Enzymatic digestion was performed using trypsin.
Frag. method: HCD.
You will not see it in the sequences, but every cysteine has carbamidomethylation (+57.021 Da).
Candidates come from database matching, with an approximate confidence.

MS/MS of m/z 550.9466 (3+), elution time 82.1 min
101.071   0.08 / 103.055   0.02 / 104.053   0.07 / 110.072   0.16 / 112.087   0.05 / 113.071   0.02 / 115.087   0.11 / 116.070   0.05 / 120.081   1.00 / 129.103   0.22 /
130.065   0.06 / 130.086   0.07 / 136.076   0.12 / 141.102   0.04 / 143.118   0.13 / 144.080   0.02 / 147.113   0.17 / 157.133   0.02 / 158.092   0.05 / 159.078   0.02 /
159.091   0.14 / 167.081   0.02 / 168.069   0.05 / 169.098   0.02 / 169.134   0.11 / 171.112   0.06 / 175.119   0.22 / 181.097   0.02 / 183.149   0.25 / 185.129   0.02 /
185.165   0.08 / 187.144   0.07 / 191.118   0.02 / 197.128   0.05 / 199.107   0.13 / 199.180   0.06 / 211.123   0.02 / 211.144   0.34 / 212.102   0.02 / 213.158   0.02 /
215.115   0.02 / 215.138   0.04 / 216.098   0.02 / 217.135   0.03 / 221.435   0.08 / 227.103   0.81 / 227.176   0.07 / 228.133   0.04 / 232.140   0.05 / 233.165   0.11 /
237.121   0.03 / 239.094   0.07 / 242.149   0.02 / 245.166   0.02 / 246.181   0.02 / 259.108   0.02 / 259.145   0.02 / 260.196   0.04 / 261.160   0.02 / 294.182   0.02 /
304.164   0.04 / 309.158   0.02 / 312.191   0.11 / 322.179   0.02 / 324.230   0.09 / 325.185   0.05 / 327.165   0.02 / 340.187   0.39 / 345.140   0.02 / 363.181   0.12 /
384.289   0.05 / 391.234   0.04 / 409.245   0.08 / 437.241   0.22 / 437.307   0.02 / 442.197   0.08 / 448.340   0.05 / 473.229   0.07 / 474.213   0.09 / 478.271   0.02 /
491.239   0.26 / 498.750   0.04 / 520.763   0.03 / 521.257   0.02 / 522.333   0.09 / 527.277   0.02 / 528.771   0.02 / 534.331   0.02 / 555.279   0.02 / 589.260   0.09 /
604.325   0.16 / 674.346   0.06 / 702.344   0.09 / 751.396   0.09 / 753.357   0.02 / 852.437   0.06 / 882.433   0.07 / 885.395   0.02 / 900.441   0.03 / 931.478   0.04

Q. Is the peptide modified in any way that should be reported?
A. No, none.

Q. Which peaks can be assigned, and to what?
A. {"immonium Q": 101.071, "immonium M": 104.053, "immonium R-NH3": 112.087, "immonium F": 120.081, "y1-NH3": 158.092, "y1": 175.119, "y2-NH3": 215.115, "a2": 217.135, "y2": 232.140, "internal LPT-H2O": 294.182, "internal LPT": 312.191, "internal PTQ": 327.165, "internal TQD": 345.140, "y3": 363.181, "y4-H2O": 473.229, "y4-NH3": 474.213, "y4": 491.239, "internal PTQDL": 555.279, "b5": 589.260, "y5": 604.325, "a6": 674.346, "b6": 702.344, "y6": 751.396, "y7": 852.437, "b8-H2O": 882.433, "b8": 900.441, "y8-H2O": 931.478}

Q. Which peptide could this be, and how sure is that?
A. {"FPTQDLPTFIQMGR": 0.99}

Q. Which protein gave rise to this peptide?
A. Pantothenate kinase 3 (PANK3, Q9H999), residues 87 to 100.

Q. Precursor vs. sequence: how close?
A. -3.4 ppm, based on a calculated m/z of 550.9485.

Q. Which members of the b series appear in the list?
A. b5, b6 and b8.